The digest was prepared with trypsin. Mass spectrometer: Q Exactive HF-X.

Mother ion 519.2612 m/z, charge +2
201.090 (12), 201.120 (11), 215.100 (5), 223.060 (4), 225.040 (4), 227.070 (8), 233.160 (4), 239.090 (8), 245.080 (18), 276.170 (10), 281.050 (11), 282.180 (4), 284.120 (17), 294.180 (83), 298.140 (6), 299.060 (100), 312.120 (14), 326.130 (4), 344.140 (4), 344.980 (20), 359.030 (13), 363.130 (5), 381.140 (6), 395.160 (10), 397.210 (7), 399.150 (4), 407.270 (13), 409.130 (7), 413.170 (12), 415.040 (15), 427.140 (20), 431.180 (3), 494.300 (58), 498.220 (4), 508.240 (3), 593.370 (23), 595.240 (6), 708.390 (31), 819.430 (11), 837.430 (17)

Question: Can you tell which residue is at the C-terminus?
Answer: K, lysine.

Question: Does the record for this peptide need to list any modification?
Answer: The answer is no.

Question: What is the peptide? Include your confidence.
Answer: EAEDVSIFK
Assignment confidence: 0.99

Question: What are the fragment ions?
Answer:
ion	m/z
y2	294.180
y3	407.270
y4	494.300
y5	593.370
y6	708.390
y7	837.430
b2	201.090
y2-H2O	276.170
y7-H2O	819.430
b3-H2O	312.120
b4-H2O	427.140
ED internal	245.080
EDVS internal	431.180